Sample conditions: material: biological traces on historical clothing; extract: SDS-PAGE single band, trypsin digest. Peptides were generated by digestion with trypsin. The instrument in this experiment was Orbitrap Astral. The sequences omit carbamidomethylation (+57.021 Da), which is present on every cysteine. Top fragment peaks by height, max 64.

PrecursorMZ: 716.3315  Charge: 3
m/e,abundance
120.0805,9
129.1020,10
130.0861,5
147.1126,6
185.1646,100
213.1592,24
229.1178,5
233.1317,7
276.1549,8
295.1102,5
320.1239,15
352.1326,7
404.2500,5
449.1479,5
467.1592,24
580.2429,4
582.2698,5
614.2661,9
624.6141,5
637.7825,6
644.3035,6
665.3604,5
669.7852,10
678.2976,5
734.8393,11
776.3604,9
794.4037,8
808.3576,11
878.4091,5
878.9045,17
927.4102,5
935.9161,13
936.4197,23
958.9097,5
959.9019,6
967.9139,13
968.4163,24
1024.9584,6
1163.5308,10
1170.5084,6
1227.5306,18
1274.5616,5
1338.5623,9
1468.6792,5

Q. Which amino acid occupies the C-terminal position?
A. Lysine (K)

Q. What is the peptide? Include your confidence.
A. VIDGFM(ox)IQGGGM(ox)DENFKEK (99%)

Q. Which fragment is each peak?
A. [(147.11, "y1"), (276.15, "y2"), (404.25, "y3"), (665.36, "y5"), (794.40, "y6"), (1170.51, "y10"), (1227.53, "y11"), (614.27, "y11 2+"), (678.30, "y12 2+"), (1468.68, "y13"), (734.84, "y13 2+"), (808.36, "y14 2+"), (967.91, "y17 2+"), (213.16, "b2"), (936.42, "b17 2+"), (129.10, "y1-H2O"), (130.09, "y1-NH3"), (1163.53, "y11-CH4SO"), (582.27, "y11-CH4SO 2+"), (1338.56, "y12-NH3"), (669.79, "y12-NH3 2+"), (776.36, "y14-CH4SO 2+"), (935.92, "y17-CH4SO 2+"), (958.91, "y17-H2O 2+"), (927.41, "b17-H2O 2+"), (185.16, "a2"), (229.12, "int ID"), (295.11, "int FM(ox)"), (320.12, "int DGF"), (352.13, "int GFM(ox)"), (467.16, "int DGFM(ox)"), (120.08, "imm F"), (968.42, "y17 2+ iso1")]